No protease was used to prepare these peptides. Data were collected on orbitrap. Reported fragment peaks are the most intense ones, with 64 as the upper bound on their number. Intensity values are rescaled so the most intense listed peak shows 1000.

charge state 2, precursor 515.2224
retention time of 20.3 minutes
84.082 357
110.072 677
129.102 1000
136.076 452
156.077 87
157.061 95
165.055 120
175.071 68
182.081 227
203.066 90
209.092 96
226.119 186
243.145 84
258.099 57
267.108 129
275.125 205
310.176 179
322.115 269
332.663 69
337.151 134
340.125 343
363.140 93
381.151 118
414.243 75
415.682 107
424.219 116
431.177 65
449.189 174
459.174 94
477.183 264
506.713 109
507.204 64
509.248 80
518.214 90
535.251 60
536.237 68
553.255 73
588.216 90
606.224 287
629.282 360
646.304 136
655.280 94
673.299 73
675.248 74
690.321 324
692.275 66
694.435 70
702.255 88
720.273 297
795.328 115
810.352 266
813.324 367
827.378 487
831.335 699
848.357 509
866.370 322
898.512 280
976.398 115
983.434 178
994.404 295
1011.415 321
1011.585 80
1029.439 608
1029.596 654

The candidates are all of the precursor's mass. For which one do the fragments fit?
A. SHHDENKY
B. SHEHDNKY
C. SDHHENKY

Answer C: SDHHENKY. Matched fragment ions of the b and y series: 8 for A, 6 for B and 12 for C.

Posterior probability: 0.99
Assigned peaks: 84.082 (imm. K-NH3); 110.072 (imm. H); 136.076 (imm. Y); 175.071 (a2+); 182.081 (y1+); 203.066 (b2+); 243.145 (int. NK); 267.108 (int. HE); 275.125 (int. HH); 310.176 (y2+); 322.115 (b3-H2O+); 337.151 (y5-NH3++); 340.125 (b3+); 363.140 (int. HEN-H2O); 381.151 (int. HEN); 415.682 (b7-H2O++); 424.219 (y3+); 449.189 (a4+); 459.174 (b4-H2O+); 477.183 (b4+); 506.713 (precursor-NH3++); 509.248 (int. HENK); 535.251 (y4-H2O+); 536.237 (y4-NH3+); 553.255 (y4+); 588.216 (b5-H2O+); 606.224 (b5+); 673.299 (y5-NH3+); 690.321 (y5+); 692.275 (a6+); 702.255 (b6-H2O+); 720.273 (b6+); 810.352 (y6-NH3+); 827.378 (y6+); 831.335 (b7-NH3+); 848.357 (b7+); 1029.439 (precursor+)